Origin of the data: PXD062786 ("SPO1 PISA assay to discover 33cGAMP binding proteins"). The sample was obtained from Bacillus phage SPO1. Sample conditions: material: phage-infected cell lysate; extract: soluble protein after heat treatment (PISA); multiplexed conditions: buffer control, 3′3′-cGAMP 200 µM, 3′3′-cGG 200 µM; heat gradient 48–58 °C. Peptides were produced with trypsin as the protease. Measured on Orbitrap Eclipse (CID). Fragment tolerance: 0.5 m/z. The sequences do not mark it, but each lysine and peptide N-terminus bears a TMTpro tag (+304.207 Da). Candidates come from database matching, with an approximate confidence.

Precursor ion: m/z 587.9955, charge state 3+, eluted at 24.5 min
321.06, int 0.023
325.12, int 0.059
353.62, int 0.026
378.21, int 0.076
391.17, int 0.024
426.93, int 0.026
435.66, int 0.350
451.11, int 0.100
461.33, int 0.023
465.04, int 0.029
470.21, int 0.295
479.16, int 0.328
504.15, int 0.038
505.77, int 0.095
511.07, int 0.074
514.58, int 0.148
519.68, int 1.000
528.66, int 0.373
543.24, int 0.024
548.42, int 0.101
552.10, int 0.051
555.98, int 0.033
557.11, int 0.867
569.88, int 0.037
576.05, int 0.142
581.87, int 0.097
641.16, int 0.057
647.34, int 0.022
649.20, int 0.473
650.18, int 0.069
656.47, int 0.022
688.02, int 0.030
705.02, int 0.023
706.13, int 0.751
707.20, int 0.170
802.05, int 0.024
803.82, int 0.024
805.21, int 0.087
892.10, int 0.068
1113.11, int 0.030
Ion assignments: {"451.11": "y1 +K", "649.20": "y3 +PT", "325.12": "y3^2", "706.13": "y4 +G", "353.62": "y4^2", "805.21": "y5 +V", "641.16": "b3 +AQH", "321.06": "b3^2", "378.21": "b4^2 +N", "435.66": "b5^2 +D", "479.16": "b6^2 +S", "528.66": "b7^2 +V", "557.11": "b8^2 +G", "470.21": "b6-18^2", "519.68": "b7-18^2", "548.42": "b8-18^2 or b8-17^2", "581.87": "prec-18^3", "650.18": "y3+i", "707.20": "y4+i"}
Sequence: AQHNDSVGPTK
Assignment confidence: 0.99
Mods: only the fixed ones
Monoisotopic mass: 1760.9666 Da
Mass error: -1.1 ppm
Intensity explained: 84%